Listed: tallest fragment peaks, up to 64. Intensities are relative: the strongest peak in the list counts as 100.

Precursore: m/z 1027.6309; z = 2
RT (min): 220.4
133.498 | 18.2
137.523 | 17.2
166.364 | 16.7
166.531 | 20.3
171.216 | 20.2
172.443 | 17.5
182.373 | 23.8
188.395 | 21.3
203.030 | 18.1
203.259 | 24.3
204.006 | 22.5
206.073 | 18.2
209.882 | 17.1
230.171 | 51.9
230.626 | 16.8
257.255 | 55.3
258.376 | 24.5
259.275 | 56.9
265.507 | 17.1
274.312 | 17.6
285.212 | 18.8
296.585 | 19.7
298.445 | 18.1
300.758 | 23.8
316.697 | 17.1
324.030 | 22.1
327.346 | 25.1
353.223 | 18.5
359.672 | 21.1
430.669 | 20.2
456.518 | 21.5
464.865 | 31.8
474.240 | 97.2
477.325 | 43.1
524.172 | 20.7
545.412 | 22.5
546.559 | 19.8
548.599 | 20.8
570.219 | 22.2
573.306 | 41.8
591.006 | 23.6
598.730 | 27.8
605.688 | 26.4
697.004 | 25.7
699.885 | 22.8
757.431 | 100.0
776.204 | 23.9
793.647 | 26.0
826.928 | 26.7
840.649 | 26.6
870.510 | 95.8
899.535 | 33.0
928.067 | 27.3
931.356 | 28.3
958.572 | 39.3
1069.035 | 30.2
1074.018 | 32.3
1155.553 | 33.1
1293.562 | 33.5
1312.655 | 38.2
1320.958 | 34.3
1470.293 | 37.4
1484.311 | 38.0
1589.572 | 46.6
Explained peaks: y2 (477.325); y7 (958.572); b2 (474.240); b3 (573.306); b5 (757.431); b6 (870.510); intact tag (230.171)
Proposed sequence: (+229.16)-EDVLAIILPVLGDTK(+229.16)
Conf.: 90%
Mods: a TMT 6/10/11-plex tag on the N-terminus and a TMT 6/10/11-plex tag on K15
Share of listed intensity explained: 24%
Bonds covered: 6 of 14
Species: Mytilus galloprovincialis
Residues whose order the peaks leave open: E1-D2, L4-A5, P9-D13, T14-K15

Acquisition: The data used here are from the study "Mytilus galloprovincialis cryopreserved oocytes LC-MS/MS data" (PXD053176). Organism(s): Mytilus galloprovincialis. Sample conditions: material: oocytes; multiplexed conditions: seawater control, DMSO 1.5 M, ethylene glycol 1.5 M, each cryoprotectant with flash freezing or monitored slow freezing; fraction: 6. The peptides result from digestion with trypsin. Data acquired on LTQ Orbitrap Elite.